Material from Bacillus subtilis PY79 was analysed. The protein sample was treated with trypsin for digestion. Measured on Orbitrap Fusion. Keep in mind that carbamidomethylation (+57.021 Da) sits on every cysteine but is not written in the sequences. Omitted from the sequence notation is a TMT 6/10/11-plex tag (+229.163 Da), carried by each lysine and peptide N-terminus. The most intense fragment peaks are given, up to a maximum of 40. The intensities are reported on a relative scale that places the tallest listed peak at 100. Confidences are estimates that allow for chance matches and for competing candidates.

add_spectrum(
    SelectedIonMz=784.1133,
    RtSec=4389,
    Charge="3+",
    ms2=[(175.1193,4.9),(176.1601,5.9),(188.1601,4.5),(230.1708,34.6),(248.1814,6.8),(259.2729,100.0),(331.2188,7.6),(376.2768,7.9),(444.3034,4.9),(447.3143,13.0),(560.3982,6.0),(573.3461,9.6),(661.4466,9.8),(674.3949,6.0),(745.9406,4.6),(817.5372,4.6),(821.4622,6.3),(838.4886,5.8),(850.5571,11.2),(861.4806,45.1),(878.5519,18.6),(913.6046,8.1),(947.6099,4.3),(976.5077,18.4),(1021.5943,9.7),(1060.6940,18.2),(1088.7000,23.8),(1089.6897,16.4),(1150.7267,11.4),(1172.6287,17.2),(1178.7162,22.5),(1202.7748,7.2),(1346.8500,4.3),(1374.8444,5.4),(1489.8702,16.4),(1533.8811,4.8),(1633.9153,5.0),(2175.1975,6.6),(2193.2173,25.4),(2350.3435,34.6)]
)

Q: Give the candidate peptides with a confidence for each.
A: TLETFKPVN[+0.9840]SGTLASLGR (very strong)

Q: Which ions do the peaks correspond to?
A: 175.1193 is y1, 230.1708 is intact tag, 331.2188 is b1, 444.3034 is b2, 573.3461 is b3, 674.3949 is b4, 821.4622 is b5, 861.4806 is y9, 976.5077 is y10, 1150.7267 is a6, 1172.6287 is y12, 1178.7162 is b6, 1346.8500 is a8, 1374.8444 is b8, 1489.8702 is b9, 1633.9153 is b11, 2350.3435 is parent

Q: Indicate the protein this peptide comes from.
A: NADH dehydrogenase-like protein YjlD (yjlD, P80861), residues 333 to 350.

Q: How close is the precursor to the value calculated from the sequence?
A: Taking 784.1176 as the calculated m/z, the error equals -5.5 ppm.

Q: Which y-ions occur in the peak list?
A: y1, y9, y10 and y12.